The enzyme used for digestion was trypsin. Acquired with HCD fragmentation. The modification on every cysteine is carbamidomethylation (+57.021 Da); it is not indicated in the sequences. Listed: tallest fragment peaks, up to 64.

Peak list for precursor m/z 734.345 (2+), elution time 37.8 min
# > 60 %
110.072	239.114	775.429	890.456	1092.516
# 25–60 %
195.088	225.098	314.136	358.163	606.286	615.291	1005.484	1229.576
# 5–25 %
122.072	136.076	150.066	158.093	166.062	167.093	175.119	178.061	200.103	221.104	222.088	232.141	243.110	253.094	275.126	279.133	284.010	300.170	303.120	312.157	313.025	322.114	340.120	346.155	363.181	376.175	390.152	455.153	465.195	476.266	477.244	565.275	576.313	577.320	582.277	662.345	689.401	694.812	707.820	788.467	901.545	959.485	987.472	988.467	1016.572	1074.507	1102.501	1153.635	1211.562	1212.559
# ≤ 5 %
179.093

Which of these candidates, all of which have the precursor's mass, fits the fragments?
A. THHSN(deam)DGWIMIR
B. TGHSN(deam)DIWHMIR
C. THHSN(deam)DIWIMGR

C, THHSN(deam)DIWIMGR. Ion types: b and y; matched: 9 for A, 1 for B and 13 for C.

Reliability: 99%
Peak identities:
m/z 175.12: y1+
m/z 232.14: y2+
m/z 363.18: y3+
m/z 476.27: y4+
m/z 662.35: y5+
m/z 775.43: y6+
m/z 890.46: y7+
m/z 1005.48: y8+
m/z 1092.52: y9+
m/z 1229.58: y10+
m/z 615.29: y10++
m/z 239.11: b2+
m/z 376.18: b3+
m/z 158.09: y1-NH3+
m/z 346.16: y3-NH3+
m/z 987.47: y8-H2O+
m/z 1074.51: y9-H2O+
m/z 1211.56: y10-H2O+
m/z 1212.56: y10-NH3+
m/z 606.29: y10-H2O++
m/z 221.10: b2-H2O+
m/z 358.16: b3-H2O+
m/z 225.10: internal HS
m/z 275.13: internal HH
m/z 300.17: internal IW
m/z 455.15: internal HSN(deam)D
m/z 110.07: immonium H
m/z 988.47: y8-H2O+ isotope